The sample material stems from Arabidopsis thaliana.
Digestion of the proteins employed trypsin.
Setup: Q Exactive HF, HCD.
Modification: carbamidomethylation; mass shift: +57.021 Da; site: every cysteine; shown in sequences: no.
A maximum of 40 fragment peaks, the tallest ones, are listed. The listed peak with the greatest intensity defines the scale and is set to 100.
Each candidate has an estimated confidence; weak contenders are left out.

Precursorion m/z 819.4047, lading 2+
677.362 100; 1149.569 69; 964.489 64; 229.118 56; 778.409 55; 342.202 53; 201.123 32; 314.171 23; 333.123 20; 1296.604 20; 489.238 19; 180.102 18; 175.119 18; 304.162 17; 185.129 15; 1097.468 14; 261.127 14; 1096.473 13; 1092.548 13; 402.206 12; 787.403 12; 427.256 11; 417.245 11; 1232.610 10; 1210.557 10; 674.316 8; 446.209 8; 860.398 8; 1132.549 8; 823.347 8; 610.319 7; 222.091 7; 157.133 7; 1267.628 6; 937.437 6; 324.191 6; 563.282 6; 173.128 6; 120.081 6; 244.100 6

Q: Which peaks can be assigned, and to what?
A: [(677.362, "y5"), (1149.569, "y9"), (964.489, "y7"), (229.118, "b2"), (778.409, "y6"), (342.202, "b3"), (201.123, "a2"), (333.123, "int M(ox)GQ"), (1296.604, "y10"), (489.238, "b4"), (175.119, "y1"), (304.162, "y2"), (261.127, "int LM(ox)"), (1092.548, "y8"), (787.403, "precursor-CH4SO++"), (417.245, "y3"), (1232.610, "y10-CH4SO"), (674.316, "b6"), (446.209, "int LM(ox)GQ"), (860.398, "b7"), (1132.549, "y9-NH3"), (610.319, "b6-CH4SO"), (324.191, "b3-H2O"), (563.282, "y4-NH3")]

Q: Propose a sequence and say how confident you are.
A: {"DLLM(ox)GQWTPYLER": 0.99}
Probably co-isolated: LAELLCLSMEEAEK/2 at m/z 818.40, with b2 185.129, b3 314.171, b4 427.256, y7 823.347, y9 1096.473